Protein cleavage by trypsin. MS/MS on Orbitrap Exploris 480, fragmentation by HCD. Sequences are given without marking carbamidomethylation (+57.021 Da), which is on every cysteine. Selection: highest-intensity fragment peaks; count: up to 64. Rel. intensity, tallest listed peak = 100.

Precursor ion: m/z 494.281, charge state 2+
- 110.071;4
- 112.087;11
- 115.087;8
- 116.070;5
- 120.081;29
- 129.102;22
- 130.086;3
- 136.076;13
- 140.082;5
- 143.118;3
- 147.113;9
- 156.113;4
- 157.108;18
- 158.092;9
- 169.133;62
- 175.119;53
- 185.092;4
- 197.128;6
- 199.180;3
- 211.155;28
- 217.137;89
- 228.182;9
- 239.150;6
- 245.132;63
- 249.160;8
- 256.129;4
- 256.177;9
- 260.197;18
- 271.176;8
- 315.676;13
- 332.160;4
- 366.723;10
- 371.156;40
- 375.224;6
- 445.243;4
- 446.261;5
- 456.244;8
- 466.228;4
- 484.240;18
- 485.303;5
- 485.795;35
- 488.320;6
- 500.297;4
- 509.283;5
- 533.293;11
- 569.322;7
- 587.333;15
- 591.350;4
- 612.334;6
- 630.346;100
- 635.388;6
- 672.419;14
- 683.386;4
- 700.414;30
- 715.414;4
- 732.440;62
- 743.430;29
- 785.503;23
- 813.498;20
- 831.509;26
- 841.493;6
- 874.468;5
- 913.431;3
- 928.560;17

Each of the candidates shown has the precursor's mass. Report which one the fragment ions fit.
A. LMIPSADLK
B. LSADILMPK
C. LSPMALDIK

Option A, LMIPSADLK.

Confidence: 0.99
Fragment assignments: y1-H2O = 129.102, y1-NH3 = 130.086, y1 = 147.113, a2 = 217.137, b2 = 245.132, int PSA = 256.129, y2 = 260.197, y6(2+) = 315.676, int PSAD = 371.156, y3 = 375.224, y4 = 446.261, int PSADL = 484.240, y5 = 533.293, y6-H2O = 612.334, y6 = 630.346, y7 = 743.430, y8 = 874.468
Likely co-fragmented peptide: RVPFSLLR (2+), giving y1 = 175.119, b2 = 256.177, y4 = 488.320, b4 = 500.297, b5 = 587.333, y5 = 635.388, b6 = 700.414, y6 = 732.440, b7 = 813.498, y7 = 831.509